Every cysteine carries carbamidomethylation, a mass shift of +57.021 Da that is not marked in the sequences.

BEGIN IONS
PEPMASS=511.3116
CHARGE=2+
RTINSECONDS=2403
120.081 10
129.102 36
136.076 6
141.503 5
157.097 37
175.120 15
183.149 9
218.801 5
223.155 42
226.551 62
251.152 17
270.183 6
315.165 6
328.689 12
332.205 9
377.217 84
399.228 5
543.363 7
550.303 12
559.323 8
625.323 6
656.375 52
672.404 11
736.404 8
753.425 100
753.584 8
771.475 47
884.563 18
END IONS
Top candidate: HIVEALLAR (99%)
PTMs: none
Intensity explained: 28%
Backbone bonds with an ion: 6 of 8
Observed mass: 1020.609 Da
Order not fixed by the main ion series: L6-A8
Peaks accounted for:
y1 175.120
a2 223.155
b2 251.152
b3-18 332.205
y5 543.363
b5 550.303
y6 672.404
y7 771.475
y8 884.563
Another precursor seems to contribute: GVLPPNLQGK (2+, m/z 511.80): b2 157.097, b3 270.183, y5 559.323, y6 656.375, y7 753.425

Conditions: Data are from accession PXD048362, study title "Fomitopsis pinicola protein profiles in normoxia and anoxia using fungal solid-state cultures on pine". The sample was prepared from Fomitopsis pinicola. Enzyme: trypsin. Which instrument? Orbitrap Exploris 480.